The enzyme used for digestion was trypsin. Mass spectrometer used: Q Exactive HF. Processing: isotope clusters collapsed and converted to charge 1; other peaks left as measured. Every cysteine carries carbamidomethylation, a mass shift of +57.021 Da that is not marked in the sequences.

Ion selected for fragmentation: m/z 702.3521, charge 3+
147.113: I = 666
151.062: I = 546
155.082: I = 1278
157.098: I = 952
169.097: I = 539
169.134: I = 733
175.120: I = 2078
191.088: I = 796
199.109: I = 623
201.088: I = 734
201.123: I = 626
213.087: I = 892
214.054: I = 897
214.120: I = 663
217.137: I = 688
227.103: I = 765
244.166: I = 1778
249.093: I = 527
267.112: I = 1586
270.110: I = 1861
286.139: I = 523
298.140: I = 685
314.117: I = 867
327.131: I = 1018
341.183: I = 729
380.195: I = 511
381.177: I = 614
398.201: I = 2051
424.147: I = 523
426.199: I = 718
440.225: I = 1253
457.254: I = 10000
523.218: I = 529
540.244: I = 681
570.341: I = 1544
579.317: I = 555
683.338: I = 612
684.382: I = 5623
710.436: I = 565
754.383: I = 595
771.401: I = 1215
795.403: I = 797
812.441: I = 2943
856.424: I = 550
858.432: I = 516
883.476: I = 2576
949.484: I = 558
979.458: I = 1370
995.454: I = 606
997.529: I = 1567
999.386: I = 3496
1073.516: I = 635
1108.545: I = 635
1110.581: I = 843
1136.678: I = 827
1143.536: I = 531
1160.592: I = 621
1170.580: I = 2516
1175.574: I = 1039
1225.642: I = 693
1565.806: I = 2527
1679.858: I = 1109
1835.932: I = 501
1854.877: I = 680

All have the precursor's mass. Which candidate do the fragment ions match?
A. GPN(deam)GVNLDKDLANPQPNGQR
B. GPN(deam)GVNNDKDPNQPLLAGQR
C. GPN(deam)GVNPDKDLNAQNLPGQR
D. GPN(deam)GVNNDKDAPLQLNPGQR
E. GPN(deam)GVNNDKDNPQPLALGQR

The peptide is GPN(deam)GVNPDKDLNAQNLPGQR (C). Matching b and y ions: 9 for A, 9 for B, 18 for C, 12 for D and 9 for E.

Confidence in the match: almost certain
Interpreted peaks: 457.254 [y_4], 684.382 [y_6], 812.441 [y_7], 883.476 [y_8], 1565.806 [y_14], 175.120 [y_1], 270.110 [b_3], 997.529 [y_9], 570.341 [y_5], 155.082 [b_2], 440.225 [y_4-NH3], 1679.858 [y_15], 327.131 [b_4], 157.098 [GV internal], 213.087 [PN(deam) internal], 795.403 [y_7-NH3], 341.183 [PDK internal], 426.199 [b_5], 1225.642 [y_11], 540.244 [b_6], 214.120 [VN internal], 1108.545 [b_11], 683.338 [PDKDLN internal], 995.454 [b_10], 523.218 [b_6-NH3], 1835.932 [y_17]